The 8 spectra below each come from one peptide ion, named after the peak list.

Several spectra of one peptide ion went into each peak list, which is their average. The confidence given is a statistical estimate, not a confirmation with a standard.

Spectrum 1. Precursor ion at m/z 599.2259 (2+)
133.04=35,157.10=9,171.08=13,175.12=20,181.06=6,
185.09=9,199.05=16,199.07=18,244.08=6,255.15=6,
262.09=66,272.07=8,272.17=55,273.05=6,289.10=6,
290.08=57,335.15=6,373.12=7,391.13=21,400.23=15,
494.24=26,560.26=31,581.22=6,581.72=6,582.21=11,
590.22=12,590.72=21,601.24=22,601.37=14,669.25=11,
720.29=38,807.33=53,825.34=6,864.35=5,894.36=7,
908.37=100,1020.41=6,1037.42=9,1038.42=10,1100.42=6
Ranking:
1) C(cam)ETSC(cam)C(cam)QPR	0.99
Explained intensity: 70%
What each peak is:
133.04=35 <a1>,157.10=9 <n/a>,171.08=13 <n/a>,175.12=20 <y1>,181.06=6 <n/a>,
185.09=9 <n/a>,199.05=16 <n/a>,199.07=18 <n/a>,244.08=6 <n/a>,255.15=6 <y2-NH3>,
262.09=66 <a2>,272.07=8 <b2-H2O>,272.17=55 <y2>,273.05=6 <n/a>,289.10=6 <int(C(cam)Q)>,
290.08=57 <b2>,335.15=6 <n/a>,373.12=7 <b3-H2O>,391.13=21 <b3>,400.23=15 <y3>,
494.24=26 <n/a>,560.26=31 <y4>,581.22=6 <n/a>,581.72=6 <n/a>,582.21=11 <n/a>,
590.22=12 <precursor-H2O^2>,590.72=21 <n/a>,601.24=22 <n/a>,601.37=14 <n/a>,669.25=11 <n/a>,
720.29=38 <y5>,807.33=53 <y6>,825.34=6 <n/a>,864.35=5 <n/a>,894.36=7 <n/a>,
908.37=100 <y7>,1020.41=6 <n/a>,1037.42=9 <y8>,1038.42=10 <y8 iso1>,1100.42=6 <n/a>

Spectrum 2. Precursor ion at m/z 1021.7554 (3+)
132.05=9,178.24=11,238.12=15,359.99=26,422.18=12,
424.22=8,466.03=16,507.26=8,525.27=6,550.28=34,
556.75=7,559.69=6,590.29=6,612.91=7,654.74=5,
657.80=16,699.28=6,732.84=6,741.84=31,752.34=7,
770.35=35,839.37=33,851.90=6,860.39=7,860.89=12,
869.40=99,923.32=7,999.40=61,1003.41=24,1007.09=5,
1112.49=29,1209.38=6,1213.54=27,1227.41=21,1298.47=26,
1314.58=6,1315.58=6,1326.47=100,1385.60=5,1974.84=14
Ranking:
1) (ac)-MDC(cam)C(cam)ASRGC(cam)SVPTGPATTIC(cam)SSDKSC(cam)R	0.99
Explained intensity: 78%
What each peak is:
132.05=9 <n/a>,178.24=11 <n/a>,238.12=15 <n/a>,359.99=26 <n/a>,422.18=12 <y3>,
424.22=8 <int(PTGPA)>,466.03=16 <n/a>,507.26=8 <n/a>,525.27=6 <int(PTGPAT)>,550.28=34 <y4>,
556.75=7 <y9^2>,559.69=6 <n/a>,590.29=6 <n/a>,612.91=7 <n/a>,654.74=5 <b11-H2O^2>,
657.80=16 <y11^2>,699.28=6 <n/a>,732.84=6 <y13-H2O^2>,741.84=31 <y13^2>,752.34=7 <y6>,
770.35=35 <y14^2>,839.37=33 <y7>,851.90=6 <n/a>,860.39=7 <y16-H2O^2>,860.89=12 <y16-NH3^2>,
869.40=99 <y16^2>,923.32=7 <b7>,999.40=61 <y8>,1003.41=24 <n/a>,1007.09=5 <n/a>,
1112.49=29 <y9>,1209.38=6 <n/a>,1213.54=27 <y10>,1227.41=21 <b10>,1298.47=26 <a11>,
1314.58=6 <y11>,1315.58=6 <y11 iso1>,1326.47=100 <b11>,1385.60=5 <n/a>,1974.84=14 <n/a>

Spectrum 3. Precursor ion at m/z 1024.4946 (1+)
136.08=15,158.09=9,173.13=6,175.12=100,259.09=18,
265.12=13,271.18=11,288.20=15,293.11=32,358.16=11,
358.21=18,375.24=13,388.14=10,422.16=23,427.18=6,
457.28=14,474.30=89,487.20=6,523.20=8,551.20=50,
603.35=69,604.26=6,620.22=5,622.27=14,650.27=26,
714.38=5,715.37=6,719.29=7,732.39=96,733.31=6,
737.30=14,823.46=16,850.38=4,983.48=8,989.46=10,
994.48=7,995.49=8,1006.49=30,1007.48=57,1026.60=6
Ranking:
1) YEEEVSLR	0.99
Explained intensity: 79%
What each peak is:
136.08=15 <Imm-Y>,158.09=9 <n/a>,173.13=6 <n/a>,175.12=100 <y1>,259.09=18 <int(EE)>,
265.12=13 <a2>,271.18=11 <n/a>,288.20=15 <y2>,293.11=32 <b2>,358.16=11 <int(EEV)>,
358.21=18 <n/a>,375.24=13 <y3>,388.14=10 <int(EEE)>,422.16=23 <b3>,427.18=6 <n/a>,
457.28=14 <y4-NH3>,474.30=89 <y4>,487.20=6 <int(EEEV)>,523.20=8 <a4>,551.20=50 <b4>,
603.35=69 <y5>,604.26=6 <n/a>,620.22=5 <n/a>,622.27=14 <a5>,650.27=26 <b5>,
714.38=5 <y6-H2O>,715.37=6 <y6-NH3>,719.29=7 <b6-H2O>,732.39=96 <y6>,733.31=6 <n/a>,
737.30=14 <b6>,823.46=16 <n/a>,850.38=4 <b7>,983.48=8 <n/a>,989.46=10 <n/a>,
994.48=7 <n/a>,995.49=8 <n/a>,1006.49=30 <precursor-H2O>,1007.48=57 <n/a>,1026.60=6 <n/a>

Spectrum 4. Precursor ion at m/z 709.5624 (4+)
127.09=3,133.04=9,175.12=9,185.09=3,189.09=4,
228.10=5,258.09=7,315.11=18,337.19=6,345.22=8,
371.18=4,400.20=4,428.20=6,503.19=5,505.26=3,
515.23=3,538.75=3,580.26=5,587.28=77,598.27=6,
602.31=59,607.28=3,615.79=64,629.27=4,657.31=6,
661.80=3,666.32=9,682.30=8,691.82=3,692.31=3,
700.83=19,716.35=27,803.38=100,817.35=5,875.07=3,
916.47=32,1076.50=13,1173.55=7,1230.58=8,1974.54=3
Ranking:
1) PSNPC(cam)ATTNAC(cam)DKSTGPC(cam)ISNPC(cam)GLR	0.90
Explained intensity: 87%
What each peak is:
127.09=3 <n/a>,133.04=9 <Imm-C(cam)>,175.12=9 <y1>,185.09=3 <b2>,189.09=4 <int(ST)>,
228.10=5 <n/a>,258.09=7 <int(PC(cam))>,315.11=18 <int(GPC(cam))>,337.19=6 <n/a>,345.22=8 <y3>,
371.18=4 <int(PC(cam)I)>,400.20=4 <n/a>,428.20=6 <int(GPC(cam)I)>,503.19=5 <n/a>,505.26=3 <y4>,
515.23=3 <n/a>,538.75=3 <y9^2>,580.26=5 <n/a>,587.28=77 <y10^2>,598.27=6 <n/a>,
602.31=59 <y5>,607.28=3 <y11-NH3^2>,615.79=64 <y11^2>,629.27=4 <n/a>,657.31=6 <y12-H2O^2>,
661.80=3 <n/a>,666.32=9 <y12^2>,682.30=8 <n/a>,691.82=3 <n/a>,692.31=3 <n/a>,
700.83=19 <y13-H2O^2>,716.35=27 <y6>,803.38=100 <y7>,817.35=5 <n/a>,875.07=3 <n/a>,
916.47=32 <y8>,1076.50=13 <y9>,1173.55=7 <y10>,1230.58=8 <y11>,1974.54=3 <n/a>

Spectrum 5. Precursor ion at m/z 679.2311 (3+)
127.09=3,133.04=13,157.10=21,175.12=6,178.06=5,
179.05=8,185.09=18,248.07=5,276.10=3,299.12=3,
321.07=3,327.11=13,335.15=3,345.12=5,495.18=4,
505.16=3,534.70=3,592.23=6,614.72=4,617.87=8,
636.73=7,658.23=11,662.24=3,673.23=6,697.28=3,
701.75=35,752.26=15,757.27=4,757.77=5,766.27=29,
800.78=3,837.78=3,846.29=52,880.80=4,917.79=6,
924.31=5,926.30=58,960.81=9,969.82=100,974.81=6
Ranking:
1) PSC(cam)C(cam)ESSC(cam)C(cam)RPC(cam)C(cam)C(cam)R	0.99
Explained intensity: 88%
What each peak is:
127.09=3 <n/a>,133.04=13 <Imm-C(cam)>,157.10=21 <a2>,175.12=6 <y1>,178.06=5 <n/a>,
179.05=8 <n/a>,185.09=18 <b2>,248.07=5 <int(SC(cam))>,276.10=3 <n/a>,299.12=3 <n/a>,
321.07=3 <int(C(cam)C(cam))>,327.11=13 <b3-H2O>,335.15=3 <y2>,345.12=5 <b3>,495.18=4 <y3>,
505.16=3 <b4>,534.70=3 <y7^2>,592.23=6 <n/a>,614.72=4 <y8^2>,617.87=8 <y13^3>,
636.73=7 <n/a>,658.23=11 <y9^2>,662.24=3 <n/a>,673.23=6 <precursor-H2O^3>,697.28=3 <n/a>,
701.75=35 <y10^2>,752.26=15 <y5>,757.27=4 <y11-H2O^2>,757.77=5 <y11-H2O^2 iso1>,766.27=29 <y11^2>,
800.78=3 <n/a>,837.78=3 <y12-NH3^2>,846.29=52 <y12^2>,880.80=4 <n/a>,917.79=6 <y13-NH3^2>,
924.31=5 <n/a>,926.30=58 <y13^2>,960.81=9 <y14-H2O^2>,969.82=100 <y14^2>,974.81=6 <n/a>

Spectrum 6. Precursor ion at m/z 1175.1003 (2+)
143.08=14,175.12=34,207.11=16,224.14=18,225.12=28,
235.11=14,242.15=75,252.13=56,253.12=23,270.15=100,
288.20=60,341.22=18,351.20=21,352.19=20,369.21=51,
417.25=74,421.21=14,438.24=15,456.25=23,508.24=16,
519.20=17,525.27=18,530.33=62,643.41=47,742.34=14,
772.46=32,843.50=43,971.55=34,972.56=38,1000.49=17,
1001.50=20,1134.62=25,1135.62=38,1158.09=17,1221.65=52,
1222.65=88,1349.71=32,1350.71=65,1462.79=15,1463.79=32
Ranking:
1) (ac)-QVVSSSEQLQSYQAEIIELR	0.99
Explained intensity: 73%
What each peak is:
143.08=14 <a1>,175.12=34 <y1>,207.11=16 <n/a>,224.14=18 <n/a>,225.12=28 <n/a>,
235.11=14 <n/a>,242.15=75 <a2>,252.13=56 <b2-H2O>,253.12=23 <b2-NH3>,270.15=100 <b2>,
288.20=60 <y2>,341.22=18 <a3>,351.20=21 <b3-H2O>,352.19=20 <b3-NH3>,369.21=51 <b3>,
417.25=74 <y3>,421.21=14 <n/a>,438.24=15 <b4-H2O>,456.25=23 <b4>,508.24=16 <n/a>,
519.20=17 <n/a>,525.27=18 <b5-H2O>,530.33=62 <y4>,643.41=47 <y5>,742.34=14 <n/a>,
772.46=32 <y6>,843.50=43 <y7>,971.55=34 <y8>,972.56=38 <y8 iso1>,1000.49=17 <b9>,
1001.50=20 <b9 iso1>,1134.62=25 <y9>,1135.62=38 <n/a>,1158.09=17 <n/a>,1221.65=52 <y10>,
1222.65=88 <n/a>,1349.71=32 <y11>,1350.71=65 <n/a>,1462.79=15 <y12>,1463.79=32 <n/a>

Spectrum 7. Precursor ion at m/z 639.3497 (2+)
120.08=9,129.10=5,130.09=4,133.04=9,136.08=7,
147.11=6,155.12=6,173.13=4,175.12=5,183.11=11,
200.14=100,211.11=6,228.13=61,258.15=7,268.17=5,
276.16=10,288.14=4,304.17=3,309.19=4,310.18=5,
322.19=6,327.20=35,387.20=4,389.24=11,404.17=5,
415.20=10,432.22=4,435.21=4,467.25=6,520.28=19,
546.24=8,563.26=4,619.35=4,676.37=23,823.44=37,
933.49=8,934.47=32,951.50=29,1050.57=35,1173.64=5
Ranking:
1) NLVQFGVMIEK	0.99
Explained intensity: 84%
What each peak is:
120.08=9 <Imm-F>,129.10=5 <y1-H2O>,130.09=4 <y1-NH3>,133.04=9 <n/a>,136.08=7 <n/a>,
147.11=6 <y1>,155.12=6 <n/a>,173.13=4 <n/a>,175.12=5 <n/a>,183.11=11 <n/a>,
200.14=100 <a2>,211.11=6 <b2-NH3>,228.13=61 <b2>,258.15=7 <y2-H2O>,268.17=5 <n/a>,
276.16=10 <y2>,288.14=4 <int(GVM)>,304.17=3 <int(FGV)>,309.19=4 <b3-H2O>,310.18=5 <y5^2>,
322.19=6 <n/a>,327.20=35 <b3>,387.20=4 <n/a>,389.24=11 <y3>,404.17=5 <n/a>,
415.20=10 <n/a>,432.22=4 <int(VQFG)>,435.21=4 <int(FGVM)>,467.25=6 <y8-H2O^2>,520.28=19 <y4>,
546.24=8 <n/a>,563.26=4 <n/a>,619.35=4 <y5>,676.37=23 <y6>,823.44=37 <y7>,
933.49=8 <y8-H2O>,934.47=32 <y8-NH3>,951.50=29 <y8>,1050.57=35 <y9>,1173.64=5 <n/a>

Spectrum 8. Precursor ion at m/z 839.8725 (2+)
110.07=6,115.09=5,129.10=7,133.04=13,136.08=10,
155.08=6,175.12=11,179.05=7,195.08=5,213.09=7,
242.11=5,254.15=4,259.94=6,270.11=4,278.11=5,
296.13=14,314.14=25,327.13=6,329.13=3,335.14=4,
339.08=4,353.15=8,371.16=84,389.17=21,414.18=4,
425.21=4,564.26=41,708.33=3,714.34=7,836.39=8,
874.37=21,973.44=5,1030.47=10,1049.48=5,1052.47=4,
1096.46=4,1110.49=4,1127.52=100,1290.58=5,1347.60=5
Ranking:
1) (ac)-STTGYPGVC(cam)STTSYR	0.99
Explained intensity: 77%
What each peak is:
110.07=6 <n/a>,115.09=5 <n/a>,129.10=7 <n/a>,133.04=13 <Imm-C(cam)>,136.08=10 <Imm-Y>,
155.08=6 <int(PG)>,175.12=11 <y1>,179.05=7 <n/a>,195.08=5 <n/a>,213.09=7 <b2-H2O>,
242.11=5 <n/a>,254.15=4 <int(PGV)>,259.94=6 <n/a>,270.11=4 <n/a>,278.11=5 <n/a>,
296.13=14 <n/a>,314.14=25 <b3-H2O>,327.13=6 <n/a>,329.13=3 <n/a>,335.14=4 <n/a>,
339.08=4 <n/a>,353.15=8 <n/a>,371.16=84 <b4-H2O>,389.17=21 <b4>,414.18=4 <int(PGVC(cam))>,
425.21=4 <y3>,564.26=41 <y10^2>,708.33=3 <n/a>,714.34=7 <y6>,836.39=8 <n/a>,
874.37=21 <y7>,973.44=5 <y8>,1030.47=10 <y9>,1049.48=5 <n/a>,1052.47=4 <n/a>,
1096.46=4 <n/a>,1110.49=4 <y10-NH3>,1127.52=100 <y10>,1290.58=5 <y11>,1347.60=5 <y12>

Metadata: The origin of the sample is Homo sapiens. Fragmentation | HCD.